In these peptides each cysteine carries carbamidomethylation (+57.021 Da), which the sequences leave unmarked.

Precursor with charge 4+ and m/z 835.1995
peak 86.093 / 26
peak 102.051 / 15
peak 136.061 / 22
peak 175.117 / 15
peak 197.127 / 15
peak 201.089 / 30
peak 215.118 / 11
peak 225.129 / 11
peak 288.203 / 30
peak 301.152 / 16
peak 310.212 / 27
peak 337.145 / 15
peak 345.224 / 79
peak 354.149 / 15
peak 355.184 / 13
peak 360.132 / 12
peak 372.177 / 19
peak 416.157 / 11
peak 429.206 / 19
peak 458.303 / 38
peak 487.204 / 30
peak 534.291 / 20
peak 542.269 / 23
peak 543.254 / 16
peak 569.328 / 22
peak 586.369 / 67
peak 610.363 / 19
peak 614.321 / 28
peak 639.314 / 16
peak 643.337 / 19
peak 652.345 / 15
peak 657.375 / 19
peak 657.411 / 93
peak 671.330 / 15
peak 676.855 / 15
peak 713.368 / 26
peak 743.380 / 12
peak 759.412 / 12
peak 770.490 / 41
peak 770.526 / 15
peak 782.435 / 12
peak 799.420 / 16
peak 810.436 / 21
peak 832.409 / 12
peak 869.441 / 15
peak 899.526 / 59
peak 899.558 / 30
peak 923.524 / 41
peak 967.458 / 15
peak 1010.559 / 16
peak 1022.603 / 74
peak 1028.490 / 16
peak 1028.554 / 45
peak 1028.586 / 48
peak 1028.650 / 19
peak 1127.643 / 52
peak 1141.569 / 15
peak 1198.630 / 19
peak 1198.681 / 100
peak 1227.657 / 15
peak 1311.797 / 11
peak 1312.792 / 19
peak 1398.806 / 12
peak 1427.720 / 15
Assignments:
175.12  y_1
288.20  y_2
345.22  y_3
458.30  y_4
586.37  y_5
657.41  y_6
770.49  y_7
899.53  y_8
1028.59  y_9
1127.64  y_10
1198.68  y_11
1398.81  y_13
201.09  b_2
429.21  b_4
614.32  b_6
810.44  b_8
923.52  b_9
1022.60  b_10
1427.72  b_14
799.42  b_16 2+
1010.56  y_9-H2O
676.86  b_13-H2O 2+
197.13  int. PV
301.15  int. DGK
310.21  int. PVI
372.18  int. EEL
86.09  imm L/I
Putative IDs: {"AELDGKPVIVCSTGIGGPSTSIAVEELAQLGIR": 0.99}
Chemical formula: C144H245N39O49S
Bonds covered: 20 of 32
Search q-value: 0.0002
From protein: Uridine phosphorylase (udp, P12758)
Position in protein: 55-87
Species: Escherichia coli
Neutral mass: 3336.769 Da

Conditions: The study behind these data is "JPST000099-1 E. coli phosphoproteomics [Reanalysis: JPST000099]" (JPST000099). Species sampled: Escherichia coli. Sample conditions: extract: phosphopeptide enrichment. The proteins were cleaved with trypsin. Acquired on TripleTOF 5600.